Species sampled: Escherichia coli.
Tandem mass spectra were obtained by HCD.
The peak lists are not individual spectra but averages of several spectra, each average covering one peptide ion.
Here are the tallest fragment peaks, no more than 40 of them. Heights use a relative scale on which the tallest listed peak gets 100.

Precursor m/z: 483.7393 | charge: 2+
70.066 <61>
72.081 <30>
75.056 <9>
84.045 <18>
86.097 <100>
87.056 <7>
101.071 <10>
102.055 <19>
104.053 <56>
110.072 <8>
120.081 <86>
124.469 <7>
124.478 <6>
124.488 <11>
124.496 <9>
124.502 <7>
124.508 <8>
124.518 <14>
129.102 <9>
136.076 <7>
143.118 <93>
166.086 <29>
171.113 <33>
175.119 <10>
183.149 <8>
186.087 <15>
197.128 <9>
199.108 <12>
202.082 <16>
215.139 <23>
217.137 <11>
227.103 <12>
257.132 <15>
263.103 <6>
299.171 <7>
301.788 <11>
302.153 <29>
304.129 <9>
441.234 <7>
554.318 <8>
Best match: GIMLGQSNF (prob. 90%)
Mods: none | Molecular formula: C42H67N11O13S | Bond coverage: 3 of 8 | Protein: Acyl-coenzyme A dehydrogenase (fadE, Q47146) | Location: 474-482 | Taxon: Escherichia coli
Ion assignments: imm. L/I (86.10) | a2+ (143.12) | imm. F (120.08) | imm. M (104.05) | b2+ (171.11) | b3+ (302.15) | y1+ (166.09) | imm. Q-NH3 (84.05) | internal-SN (202.08) | internal-GQ (186.09) | imm. Q (101.07) | internal-LGQ (299.17) | imm. N (87.06) | y2-NH3+ (263.10)